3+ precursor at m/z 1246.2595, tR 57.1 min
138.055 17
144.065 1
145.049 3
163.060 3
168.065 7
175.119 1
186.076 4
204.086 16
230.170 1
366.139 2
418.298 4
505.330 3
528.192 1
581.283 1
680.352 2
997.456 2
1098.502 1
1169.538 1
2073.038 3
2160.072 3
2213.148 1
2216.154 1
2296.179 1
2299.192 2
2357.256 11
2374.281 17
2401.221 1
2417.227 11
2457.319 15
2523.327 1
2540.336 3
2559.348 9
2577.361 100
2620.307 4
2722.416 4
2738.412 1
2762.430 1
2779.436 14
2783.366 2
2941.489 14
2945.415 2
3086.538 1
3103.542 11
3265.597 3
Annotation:
175.119 y1
581.283 y4
680.352 y5
997.456 y8
1098.502 y9
1169.538 y10
418.298 b1
505.330 b2
138.055 ox HexNAc fragment
144.065 ox HexNAc fragment
168.065 ox HexNAc-2H2O
186.076 ox HexNAc-H2O
204.086 ox HexNAc
366.139 ox HexHexNAc
528.192 ox Hex2HexNAc
2374.281 Y0
2577.361 Y1
Peptide matches:
1. (tmtpro)-ISPGK(tmtpro)NATGMEVGWYR, glycosylated (about 1362 Da of glycan, composition uncertain) [90%]

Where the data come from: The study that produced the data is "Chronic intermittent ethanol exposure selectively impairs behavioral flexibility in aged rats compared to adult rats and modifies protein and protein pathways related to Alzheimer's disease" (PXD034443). The sample was obtained from Rattus norvegicus. Recorded for this sample: material: hippocampus; time: aged (70 weeks old at start); tmt mix: ethanol gavage and water gavage rats; fraction: 11. Digest: trypsin. The instrument in this experiment was Q Exactive HF.